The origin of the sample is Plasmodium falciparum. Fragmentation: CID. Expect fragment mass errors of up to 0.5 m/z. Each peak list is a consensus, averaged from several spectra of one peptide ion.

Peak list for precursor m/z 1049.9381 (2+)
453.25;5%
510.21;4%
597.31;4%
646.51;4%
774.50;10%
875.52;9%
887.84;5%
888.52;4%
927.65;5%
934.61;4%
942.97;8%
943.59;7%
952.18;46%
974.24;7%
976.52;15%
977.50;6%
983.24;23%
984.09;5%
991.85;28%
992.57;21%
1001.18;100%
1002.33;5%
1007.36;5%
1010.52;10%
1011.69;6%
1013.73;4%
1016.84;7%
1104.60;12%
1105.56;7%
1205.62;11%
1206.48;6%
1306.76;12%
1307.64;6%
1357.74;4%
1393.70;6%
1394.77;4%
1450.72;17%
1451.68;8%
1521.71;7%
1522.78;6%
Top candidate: GAS(ph)T(ph)TAGSTTGATTGANAVQSK
Reliability: 60%
Close rivals: GAS(ph)TT(ph)AGSTTGATTGANAVQSK [25%]; GAST(ph)T(ph)AGSTTGATTGANAVQSK [5%]
Peaks accounted for under the best match:
ion	m/z
y6	646.51
y8	774.50
y9	875.52
y10	976.52
y10 isotope	977.50
precursor-H3PO4++	1001.18
y12	1104.60
y12 isotope	1105.56
y13	1205.62
y14	1306.76
y14 isotope	1307.64
y15	1393.70
y15 isotope	1394.77
y16	1450.72
y16 isotope	1451.68
y17	1521.71
y17 isotope	1522.78